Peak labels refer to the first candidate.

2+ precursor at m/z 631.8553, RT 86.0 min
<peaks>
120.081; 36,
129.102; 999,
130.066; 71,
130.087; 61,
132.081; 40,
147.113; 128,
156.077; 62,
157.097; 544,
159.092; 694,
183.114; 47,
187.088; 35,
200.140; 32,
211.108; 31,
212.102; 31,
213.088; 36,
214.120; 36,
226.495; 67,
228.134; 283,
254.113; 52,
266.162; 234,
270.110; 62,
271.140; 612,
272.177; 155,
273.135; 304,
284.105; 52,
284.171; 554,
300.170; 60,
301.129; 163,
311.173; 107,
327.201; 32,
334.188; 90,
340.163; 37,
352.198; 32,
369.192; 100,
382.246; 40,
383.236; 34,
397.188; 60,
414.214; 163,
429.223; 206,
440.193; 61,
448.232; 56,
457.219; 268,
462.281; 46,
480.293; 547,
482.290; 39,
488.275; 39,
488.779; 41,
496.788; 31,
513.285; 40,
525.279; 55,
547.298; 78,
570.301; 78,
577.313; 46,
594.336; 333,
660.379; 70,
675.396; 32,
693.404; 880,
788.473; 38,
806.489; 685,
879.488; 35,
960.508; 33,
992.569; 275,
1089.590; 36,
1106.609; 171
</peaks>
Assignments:
129.102 a1
693.404 y6
159.092 imm. W
806.489 y7
271.140 b2
284.171 y2
480.293 y4
157.097 b1
594.336 y5
273.135 int NW-CO
992.569 y8
457.219 b3
266.162 y2-H2O
429.223 a3
1106.609 y9
301.129 int NW
414.214 int NWI
272.177 int WI-CO
147.113 y1
311.173 int VNP
334.188 int PVH
570.301 b4
440.193 b3-NH3
130.087 y1-NH3
300.170 int WI
448.232 int NPVH
254.113 b2-NH3
462.281 y4-H2O
577.313 y5-NH3
488.779 y8-NH3^2 M+1
513.285 int NWIV
488.275 y8-NH3^2
1089.590 y9-NH3
214.120 int VN
383.236 y3
327.201 int IVN
496.788 y8^2
212.102 int NP
Matches:
1) (+43.01)-INWIVNPVHK | fairly high
Modifications: carbamylation on the N-terminus
Calculated mass: 1261.6931 Da
Mass error: +2.3 ppm
Explained intensity: 86%
Stretches of unproven order: none

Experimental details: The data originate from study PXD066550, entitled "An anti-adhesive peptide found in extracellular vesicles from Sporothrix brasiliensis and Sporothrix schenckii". The sample under study is from Sporothrix sp. Proteins were digested with trypsin. Recorded with HCD fragmentation (instrument: Orbitrap Exploris 480).